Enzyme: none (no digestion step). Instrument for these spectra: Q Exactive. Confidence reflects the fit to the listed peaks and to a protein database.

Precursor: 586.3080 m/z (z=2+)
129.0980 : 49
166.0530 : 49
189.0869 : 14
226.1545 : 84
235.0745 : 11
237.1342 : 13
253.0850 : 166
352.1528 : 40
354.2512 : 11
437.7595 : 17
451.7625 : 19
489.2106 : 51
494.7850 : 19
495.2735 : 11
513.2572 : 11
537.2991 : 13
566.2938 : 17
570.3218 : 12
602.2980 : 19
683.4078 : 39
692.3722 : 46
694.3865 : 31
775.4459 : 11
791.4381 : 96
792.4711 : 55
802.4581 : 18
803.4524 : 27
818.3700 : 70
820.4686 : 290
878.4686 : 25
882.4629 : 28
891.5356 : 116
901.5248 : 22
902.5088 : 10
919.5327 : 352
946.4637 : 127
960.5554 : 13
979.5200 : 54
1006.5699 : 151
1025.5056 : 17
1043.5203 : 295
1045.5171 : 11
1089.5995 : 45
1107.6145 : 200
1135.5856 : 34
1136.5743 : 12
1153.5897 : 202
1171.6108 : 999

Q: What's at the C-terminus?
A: That is methionine (M).

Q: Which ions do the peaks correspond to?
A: 166.0530 [y1], 253.0850 [y2], 352.1528 [y3], 489.2106 [y4], 602.2980 [y5], 818.3700 [y7], 946.4637 [y8], 1043.5203 [y9], 226.1545 [b2], 354.2512 [b3], 570.3218 [b5], 683.4078 [b6], 820.4686 [b7], 919.5327 [b8], 1006.5699 [b9], 189.0869 [y2-64], 235.0745 [y2-18], 882.4629 [y8-64], 979.5200 [y9-64], 1025.5056 [y9-18], 513.2572 [y9-18^2], 802.4581 [b7-18], 901.5248 [b8-18], 902.5088 [b8-17], 451.7625 [b8-17^2], 494.7850 [b9-18^2], 495.2735 [b9-17^2], 792.4711 [a7], 891.5356 [a8], 1171.6108 [precursor], 237.1342 [HV internal], 692.3722 [PKSEIH internal]

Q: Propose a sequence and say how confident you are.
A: KPKSEIHVSM[+15.9949], firm, 99%